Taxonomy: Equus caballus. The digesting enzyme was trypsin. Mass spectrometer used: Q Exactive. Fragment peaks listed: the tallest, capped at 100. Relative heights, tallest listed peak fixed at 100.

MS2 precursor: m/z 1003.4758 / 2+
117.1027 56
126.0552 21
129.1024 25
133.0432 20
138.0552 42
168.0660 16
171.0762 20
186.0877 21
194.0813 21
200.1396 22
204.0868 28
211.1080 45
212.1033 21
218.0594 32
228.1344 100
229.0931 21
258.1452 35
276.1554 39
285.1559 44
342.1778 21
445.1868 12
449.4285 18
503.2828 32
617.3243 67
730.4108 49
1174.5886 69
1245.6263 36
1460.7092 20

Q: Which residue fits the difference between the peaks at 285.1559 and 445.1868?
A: Subtraction gives 160.0309, which matches the residue mass of cysteine (C) with carbamidomethylation (160.0306).

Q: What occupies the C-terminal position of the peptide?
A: Residue: lysine (K).

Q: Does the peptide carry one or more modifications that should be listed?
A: Yes. Reportable: carbamidomethylation on C4 and carbamidomethylation on C10.

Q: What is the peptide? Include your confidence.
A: VQGC[Carbamidomethyl]TSQAGC[Carbamidomethyl]NLLNNIEK
Confidence: secure, 99%

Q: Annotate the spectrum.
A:
* 228.1344 = b(2)
* 1174.5886 = y(10)
* 617.3243 = y(5)
* 730.4108 = y(6)
* 211.1080 = b(2)-NH3
* 285.1559 = b(3)
* 276.1554 = y(2)
* 1245.6263 = y(11)
* 258.1452 = y(2)-H2O
* 218.0594 = int GC[Carbamidomethyl]
* 503.2828 = y(4)
* 129.1024 = y(1)-H2O
* 200.1396 = a(2)
* 186.0877 = int QG
* 342.1778 = int LNN
* 229.0931 = int NN
* 1460.7092 = y(13)
* 133.0432 = imm(C(cam))
* 445.1868 = b(4)

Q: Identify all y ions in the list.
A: y2, y4, y5, y6, y10, y11 and y13.